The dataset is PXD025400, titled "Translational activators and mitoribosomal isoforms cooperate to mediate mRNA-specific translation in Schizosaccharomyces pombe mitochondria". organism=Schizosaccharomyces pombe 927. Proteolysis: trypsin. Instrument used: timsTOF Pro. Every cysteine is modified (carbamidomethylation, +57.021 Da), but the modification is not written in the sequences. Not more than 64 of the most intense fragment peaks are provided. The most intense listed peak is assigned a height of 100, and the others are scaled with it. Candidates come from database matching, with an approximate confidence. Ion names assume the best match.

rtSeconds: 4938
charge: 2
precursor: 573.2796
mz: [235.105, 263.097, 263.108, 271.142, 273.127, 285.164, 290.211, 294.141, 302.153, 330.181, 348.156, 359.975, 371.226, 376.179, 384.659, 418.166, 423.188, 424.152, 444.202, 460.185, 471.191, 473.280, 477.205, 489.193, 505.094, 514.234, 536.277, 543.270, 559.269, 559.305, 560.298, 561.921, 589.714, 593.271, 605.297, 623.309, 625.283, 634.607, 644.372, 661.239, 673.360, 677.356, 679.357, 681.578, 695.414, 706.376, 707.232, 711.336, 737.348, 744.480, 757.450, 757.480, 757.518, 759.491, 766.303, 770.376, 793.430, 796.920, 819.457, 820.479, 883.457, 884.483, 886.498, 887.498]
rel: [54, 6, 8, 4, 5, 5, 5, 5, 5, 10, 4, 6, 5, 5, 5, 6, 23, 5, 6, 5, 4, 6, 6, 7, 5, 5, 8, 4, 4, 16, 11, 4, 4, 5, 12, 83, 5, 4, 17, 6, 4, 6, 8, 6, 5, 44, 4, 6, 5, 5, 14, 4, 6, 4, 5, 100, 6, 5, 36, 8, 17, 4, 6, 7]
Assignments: 423.188 = y3 | 536.277 = y4 | 623.309 = y5 | 770.376 = y6 | 883.457 = y7 | 263.108 = b2 | 605.297 = y5-H2O | 706.376 = y6-CH4SO | 235.105 = a2 | 477.205 = int(SLM[Oxidation]E)
Ranking:
* DFLFSLM[Oxidation]EK: secure
Modified residues: oxidation on M7
Calculated mass: 1144.5474 Da
Precursor mass error: -2.4 ppm
Share of listed intensity explained: 50%
Bonds covered: 5 of 8
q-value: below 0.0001
Organism: Schizosaccharomyces pombe
Residues whose order the peaks leave open: D1-F2, M7-K9